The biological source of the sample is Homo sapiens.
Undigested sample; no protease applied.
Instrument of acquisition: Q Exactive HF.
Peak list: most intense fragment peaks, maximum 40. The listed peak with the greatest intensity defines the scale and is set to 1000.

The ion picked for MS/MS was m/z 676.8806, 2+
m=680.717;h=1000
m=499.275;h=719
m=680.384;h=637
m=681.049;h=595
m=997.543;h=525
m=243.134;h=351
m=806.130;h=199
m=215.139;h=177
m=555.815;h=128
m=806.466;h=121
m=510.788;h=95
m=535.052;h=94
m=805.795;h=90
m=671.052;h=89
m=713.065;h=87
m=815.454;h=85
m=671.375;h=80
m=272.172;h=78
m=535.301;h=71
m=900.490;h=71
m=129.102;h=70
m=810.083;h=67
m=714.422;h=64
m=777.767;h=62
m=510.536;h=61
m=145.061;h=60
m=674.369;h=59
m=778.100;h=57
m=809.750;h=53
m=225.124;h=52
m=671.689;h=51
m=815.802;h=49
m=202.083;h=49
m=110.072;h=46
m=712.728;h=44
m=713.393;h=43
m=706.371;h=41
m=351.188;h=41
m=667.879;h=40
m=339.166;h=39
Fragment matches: y9²⁺ (499.275), y9 (997.543), b2 (243.134), a2 (215.139), y10²⁺ (555.815), y2 (272.172), y8 (900.490), y6 (714.422), b2-H2O (225.124), precursor-H2O²⁺ (667.879)
Assignment: ELLPGESNKIPR
Confidence in the match: 0.90
Modified residues: none
Chemical formula: C59H101N17O19
Precursor mass error: +0.5 ppm
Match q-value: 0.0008
Organism: Homo sapiens
Neutral mass: 1351.747 Da